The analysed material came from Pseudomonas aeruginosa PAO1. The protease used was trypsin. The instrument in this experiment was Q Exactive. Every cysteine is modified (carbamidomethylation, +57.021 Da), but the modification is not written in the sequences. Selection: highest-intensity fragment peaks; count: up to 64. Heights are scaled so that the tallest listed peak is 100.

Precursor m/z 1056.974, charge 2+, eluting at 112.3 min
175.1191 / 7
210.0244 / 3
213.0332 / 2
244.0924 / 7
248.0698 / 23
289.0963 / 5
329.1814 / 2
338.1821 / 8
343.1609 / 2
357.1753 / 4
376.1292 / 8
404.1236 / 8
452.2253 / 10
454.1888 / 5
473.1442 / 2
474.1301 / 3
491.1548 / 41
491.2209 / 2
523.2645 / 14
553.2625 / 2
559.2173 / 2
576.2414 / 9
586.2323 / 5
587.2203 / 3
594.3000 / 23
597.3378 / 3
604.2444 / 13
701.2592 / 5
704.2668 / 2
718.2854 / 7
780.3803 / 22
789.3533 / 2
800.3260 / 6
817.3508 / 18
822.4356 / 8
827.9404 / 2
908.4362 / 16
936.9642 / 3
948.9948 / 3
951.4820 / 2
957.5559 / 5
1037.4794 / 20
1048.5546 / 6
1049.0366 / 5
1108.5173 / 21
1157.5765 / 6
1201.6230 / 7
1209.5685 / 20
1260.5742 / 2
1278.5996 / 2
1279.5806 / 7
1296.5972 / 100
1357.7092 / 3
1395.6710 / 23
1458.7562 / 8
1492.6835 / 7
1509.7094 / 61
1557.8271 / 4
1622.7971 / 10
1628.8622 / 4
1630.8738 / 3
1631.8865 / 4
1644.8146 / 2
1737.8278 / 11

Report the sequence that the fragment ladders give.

For precursor m/z 1056.974 and charge 2+: neutral mass 2111.933 Da.

y ladder from the C-terminus, baseline water + proton = 19.018:
y1 175.1191: +156.1013 = R
y2 338.1821: +163.0630 = Y
y3 452.2253: +114.0432 = N
y4 523.2645: +71.0392 = A
y5 594.3000: +71.0355 = A
y6 780.3803: +186.0803 = W
y7 908.4362: +128.0559 = Q
y8 1037.4794: +129.0432 = E
y9 1108.5173: +71.0379 = A
y10 1209.5685: +101.0512 = T
y11 1296.5972: +87.0287 = S
y12 1395.6710: +99.0738 = V
y13 1509.7094: +114.0384 = N
y14 1622.7971: +113.0877 = L/I
y15 1737.8278: +115.0307 = D
From the last y ion to the whole peptide (MH+): 375.11 = an unresolved gap

The b series is read from the N-terminus and starts from a proton (1.007):
b2 248.0698: +247.0625 = a gap, perhaps C(+57.02) + S
b3 376.1292: +128.0594 = Q
b4 491.1548: +115.0256 = D
b5 604.2444: +113.0896 = L/I
b6 718.2854: +114.0410 = N
b7 817.3508: +99.0654 = V

Together the steps give <gap 247.0625>QDLNVSTAEQWAANYR, with each open stretch written as its mass. Leu and Ile weigh the same, so both are written L.

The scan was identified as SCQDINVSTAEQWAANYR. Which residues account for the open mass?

247.0625 Da is SC(+57.02), whose residues add up to 247.063.
Its calculated mass is 2111.933 Da, and the precursor gives 2111.933.

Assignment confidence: 99%
Ion assignments:
- 175.1191: y1
- 244.0924: int QD
- 248.0698: b2
- 289.0963: int CQ
- 338.1821: y2
- 343.1609: int DIN
- 357.1753: int QDI
- 376.1292: b3
- 404.1236: int CQD
- 452.2253: y3
- 473.1442: b4-H2O
- 474.1301: b4-NH3
- 491.1548: b4
- 523.2645: y4
- 576.2414: a5
- 586.2323: b5-H2O
- 587.2203: b5-NH3
- 594.3000: y5
- 604.2444: b5
- 701.2592: b6-NH3
- 718.2854: b6
- 780.3803: y6
- 789.3533: a7
- 800.3260: b7-NH3
- 817.3508: b7
- 908.4362: y7
- 1037.4794: y8
- 1108.5173: y9
- 1209.5685: y10
- 1278.5996: y11-H2O
- 1279.5806: y11-NH3
- 1296.5972: y11
- 1395.6710: y12
- 1492.6835: y13-NH3
- 1509.7094: y13
- 1622.7971: y14
- 1737.8278: y15